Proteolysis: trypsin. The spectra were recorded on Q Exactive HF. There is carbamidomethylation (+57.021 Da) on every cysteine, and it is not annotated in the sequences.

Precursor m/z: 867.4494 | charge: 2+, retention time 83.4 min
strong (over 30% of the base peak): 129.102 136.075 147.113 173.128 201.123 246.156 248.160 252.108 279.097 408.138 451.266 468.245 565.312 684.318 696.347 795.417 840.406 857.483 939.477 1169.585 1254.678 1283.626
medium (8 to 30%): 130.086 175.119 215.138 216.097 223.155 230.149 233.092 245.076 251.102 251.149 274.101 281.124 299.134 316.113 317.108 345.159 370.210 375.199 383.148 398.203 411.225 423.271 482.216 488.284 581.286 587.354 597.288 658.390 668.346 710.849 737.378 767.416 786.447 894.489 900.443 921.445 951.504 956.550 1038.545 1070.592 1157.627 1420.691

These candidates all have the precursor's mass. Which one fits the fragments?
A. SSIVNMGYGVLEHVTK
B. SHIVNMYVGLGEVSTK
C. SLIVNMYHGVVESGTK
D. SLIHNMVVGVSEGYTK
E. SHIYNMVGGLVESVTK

(D)

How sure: 0.99
Ions assigned: y1-H2O 129.10; y1-NH3 130.09; Y immonium 136.08; y1 147.11; a2 173.13; b2 201.12; internal IH-CO 223.16; y2-H2O 230.15; y2 248.16; internal IH 251.15; internal HN 252.11; internal SEG 274.10; internal NMV 345.16; internal HNM 383.15; y3 411.23; a4 423.27; b4 451.27; y4 468.25; internal HNMV 482.22; b5 565.31; y5 597.29; y6 684.32; b6 696.35; y13++ 710.85; b7 795.42; y8 840.41; b8 894.49; y9 939.48; b9 951.50; y10 1038.55; y11 1169.59; y12 1283.63; y13 1420.69